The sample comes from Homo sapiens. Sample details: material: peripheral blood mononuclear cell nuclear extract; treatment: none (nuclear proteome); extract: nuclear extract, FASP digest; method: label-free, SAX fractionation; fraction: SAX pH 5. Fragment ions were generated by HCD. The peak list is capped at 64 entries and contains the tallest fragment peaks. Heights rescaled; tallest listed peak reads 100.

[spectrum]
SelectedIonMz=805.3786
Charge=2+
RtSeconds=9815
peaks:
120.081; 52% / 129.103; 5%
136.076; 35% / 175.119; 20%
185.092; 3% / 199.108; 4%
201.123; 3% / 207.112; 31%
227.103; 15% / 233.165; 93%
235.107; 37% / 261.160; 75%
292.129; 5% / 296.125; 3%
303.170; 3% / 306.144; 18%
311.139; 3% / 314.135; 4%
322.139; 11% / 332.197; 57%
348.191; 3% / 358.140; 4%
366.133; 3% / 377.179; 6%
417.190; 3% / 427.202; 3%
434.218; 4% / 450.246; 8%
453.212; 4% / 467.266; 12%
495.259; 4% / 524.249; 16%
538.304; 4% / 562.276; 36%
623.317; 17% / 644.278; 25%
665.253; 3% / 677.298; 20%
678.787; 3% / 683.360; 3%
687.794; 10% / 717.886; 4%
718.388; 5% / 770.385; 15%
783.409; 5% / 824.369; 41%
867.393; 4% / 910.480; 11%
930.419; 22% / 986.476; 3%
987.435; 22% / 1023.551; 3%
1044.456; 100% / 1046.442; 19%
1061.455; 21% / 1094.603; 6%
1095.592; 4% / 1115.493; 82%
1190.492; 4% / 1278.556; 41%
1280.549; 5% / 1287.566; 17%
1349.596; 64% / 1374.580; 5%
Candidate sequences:
  FIAYAGYFDQQMR (prob. 99%)
PTMs: none | Theoretical neutral mass: 1608.7395 Da | Precursor mass error: +2.0 ppm | Intensity explained: 76% | Bond coverage: 10 of 12 | Organism: Homo sapiens | Measured neutral mass: 1608.743 Da
Annotation:
120.081	immonium F
136.076	immonium Y
175.119	y1
207.112	AY-CO internal
233.165	a2
235.107	AY internal
261.160	b2
292.129	YAG internal
306.144	AYA internal
311.139	YF internal
332.197	b3
348.191	IAY internal
417.190	y3-NH3
434.218	y3
467.266	a4
495.259	b4
562.276	y4
623.317	b6
677.298	y5
824.369	y6
987.435	y7
1044.456	y8
1115.493	y9
1278.556	y10
1287.566	b11-NH3
1349.596	y11